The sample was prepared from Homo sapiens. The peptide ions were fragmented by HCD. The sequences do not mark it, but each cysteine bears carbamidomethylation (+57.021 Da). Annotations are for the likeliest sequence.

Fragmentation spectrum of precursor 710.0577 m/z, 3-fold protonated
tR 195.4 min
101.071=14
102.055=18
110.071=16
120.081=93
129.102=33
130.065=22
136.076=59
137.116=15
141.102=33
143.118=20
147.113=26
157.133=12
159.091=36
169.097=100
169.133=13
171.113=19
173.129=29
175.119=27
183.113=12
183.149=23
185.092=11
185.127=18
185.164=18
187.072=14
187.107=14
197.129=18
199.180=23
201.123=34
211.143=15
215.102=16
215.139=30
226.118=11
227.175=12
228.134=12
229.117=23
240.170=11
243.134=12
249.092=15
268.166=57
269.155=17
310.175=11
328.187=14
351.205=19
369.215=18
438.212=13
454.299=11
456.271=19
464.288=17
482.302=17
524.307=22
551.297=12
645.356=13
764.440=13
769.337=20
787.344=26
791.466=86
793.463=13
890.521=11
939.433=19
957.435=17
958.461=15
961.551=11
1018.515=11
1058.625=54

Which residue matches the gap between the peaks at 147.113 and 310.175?
The separation is 163.062, consistent with tyrosine (Y) at residue mass 163.063.

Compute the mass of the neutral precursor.
(m/z − 1.00728) × 3 = 2127.151 Da.

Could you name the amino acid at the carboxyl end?
Lysine (K).

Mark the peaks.
* 147.113 = y1
* 310.175 = y2
* 524.307 = y4
* 791.466 = y7
* 1058.625 = y10
* 249.092 = b2
* 787.344 = b7
* 129.102 = y1-H2O
* 185.092 = b2-CH4SO
* 769.337 = b7-H2O
* 939.433 = b9-H2O
* 268.166 = internal GLP
* 369.215 = internal PAVT
* 438.212 = internal PGPW
* 551.297 = internal PGPWL
* 645.356 = internal PAVTLY
* 136.076 = imm Y
* 159.091 = imm W

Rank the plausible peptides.
TM[Oxidation]TPGPWLGLPAVPAVTLYK
P(correct): 99%

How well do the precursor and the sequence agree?
Referenced to the computed m/z of 710.0552, the error is +3.5 ppm.

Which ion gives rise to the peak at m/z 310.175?
Identity of m/z 310.175: y2 - the last 2 residues (YK), charge 1+.